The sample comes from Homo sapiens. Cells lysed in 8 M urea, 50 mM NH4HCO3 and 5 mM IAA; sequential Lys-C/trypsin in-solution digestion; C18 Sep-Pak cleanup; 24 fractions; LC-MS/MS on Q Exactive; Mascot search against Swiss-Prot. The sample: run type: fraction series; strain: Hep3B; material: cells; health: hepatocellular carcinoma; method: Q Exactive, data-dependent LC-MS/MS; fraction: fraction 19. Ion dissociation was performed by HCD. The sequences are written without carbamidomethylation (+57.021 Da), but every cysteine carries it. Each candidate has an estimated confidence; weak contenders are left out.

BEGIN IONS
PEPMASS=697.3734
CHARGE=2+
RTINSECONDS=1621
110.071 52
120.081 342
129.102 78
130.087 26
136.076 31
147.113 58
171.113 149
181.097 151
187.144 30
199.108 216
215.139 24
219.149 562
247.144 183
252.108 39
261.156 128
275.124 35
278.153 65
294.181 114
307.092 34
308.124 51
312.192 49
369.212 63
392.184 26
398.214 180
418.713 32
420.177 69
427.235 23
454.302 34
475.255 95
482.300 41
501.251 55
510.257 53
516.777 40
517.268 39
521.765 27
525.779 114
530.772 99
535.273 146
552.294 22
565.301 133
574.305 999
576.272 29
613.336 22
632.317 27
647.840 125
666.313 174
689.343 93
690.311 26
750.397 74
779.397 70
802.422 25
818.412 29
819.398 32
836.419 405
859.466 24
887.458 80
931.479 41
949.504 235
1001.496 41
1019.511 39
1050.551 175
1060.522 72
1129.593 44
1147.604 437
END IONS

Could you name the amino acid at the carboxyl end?
K = lysine.

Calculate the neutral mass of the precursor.
A neutral mass of 1392.732 Da follows from (m/z − 1.00728) × 2.

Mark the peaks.
y1 (147.113); y2 (261.156); y3 (398.214); y4 (535.273); y5 (666.313); y6 (779.397); y7 (836.419); y7++ (418.713); y8 (949.504); y8++ (475.255); y9 (1050.551); y9++ (525.779); y10 (1147.604); y10++ (574.305); y11++ (647.840); b2 (247.144); y1-H2O (129.102); y1-NH3 (130.087); y7-NH3 (819.398); y9-H2O++ (516.777); y9-NH3++ (517.268); y10-H2O (1129.593); y10-H2O++ (565.301); b4-H2O (427.235); a2 (219.149); internal-LG (171.113); internal-PT-H2O (181.097); internal-TL-CO (187.144); internal-PT (199.108); internal-TL (215.139); internal-HN (252.108); internal-HH (275.124); internal-PTL-H2O (294.181); internal-PTL (312.192); internal-PTLG (369.212); internal-PTLGI (482.300); internal-PTLGIM (613.336); imm H (110.071); imm F (120.081)

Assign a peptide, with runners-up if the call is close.
VFPTLGIMHHNK
Reliability: 99%

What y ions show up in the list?
y1, y2, y3, y4, y5, y6, y7, y8, y9, y10 and y11.

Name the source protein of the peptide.
Elongation factor 1-gamma (EEF1G, P26641), residues 114 to 125.

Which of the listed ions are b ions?
b2.

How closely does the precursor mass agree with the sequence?
The theoretical value, m/z 697.3741, yields a relative error of -1.0 ppm.